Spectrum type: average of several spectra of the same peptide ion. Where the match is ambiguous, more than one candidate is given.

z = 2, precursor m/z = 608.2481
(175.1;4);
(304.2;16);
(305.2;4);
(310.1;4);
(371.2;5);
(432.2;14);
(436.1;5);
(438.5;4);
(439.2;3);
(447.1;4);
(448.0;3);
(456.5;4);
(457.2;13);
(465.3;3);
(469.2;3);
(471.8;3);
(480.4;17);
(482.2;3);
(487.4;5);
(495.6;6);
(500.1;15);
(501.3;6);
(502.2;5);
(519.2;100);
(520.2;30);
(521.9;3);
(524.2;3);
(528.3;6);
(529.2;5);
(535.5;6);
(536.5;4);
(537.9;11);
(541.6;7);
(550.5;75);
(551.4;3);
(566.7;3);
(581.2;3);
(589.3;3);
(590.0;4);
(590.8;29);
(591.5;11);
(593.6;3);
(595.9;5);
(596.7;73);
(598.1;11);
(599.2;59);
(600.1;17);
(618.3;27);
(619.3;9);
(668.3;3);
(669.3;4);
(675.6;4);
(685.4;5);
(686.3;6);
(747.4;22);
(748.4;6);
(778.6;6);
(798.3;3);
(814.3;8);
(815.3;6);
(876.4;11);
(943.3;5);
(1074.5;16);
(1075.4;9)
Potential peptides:
* AST[+79.9663]EEVSQER (confidence 85%)
* AS[+79.9663]TEEVSQER (confidence 15%)
The fragments leave the site open.
PTMs: phosphorylation on T3 | Monoisotopic mass: 1214.4816 Da | Intensity explained: 48% | Bonds covered: 7 of 9 | Taxon: Plasmodium falciparum
Ions assigned (best match):
y4: 519.2
precursor-H2O++: 599.2
y4 isotope: 520.2
y5: 618.3
y6: 747.4
y8-H3PO4++: 480.4
y2: 304.2
b5-H3PO4: 500.1
y3: 432.2
y7: 876.4
b5: 598.1
y5 isotope: 619.3
b8-H3PO4: 814.3
y6 isotope: 748.4
b7-H3PO4: 686.3
b9-H3PO4: 943.3
b4-H3PO4: 371.2
y1: 175.1
b4: 469.2

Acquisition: This one is from Plasmodium falciparum. Ions fragmented via CID. Expect fragment mass errors of up to 0.5 m/z.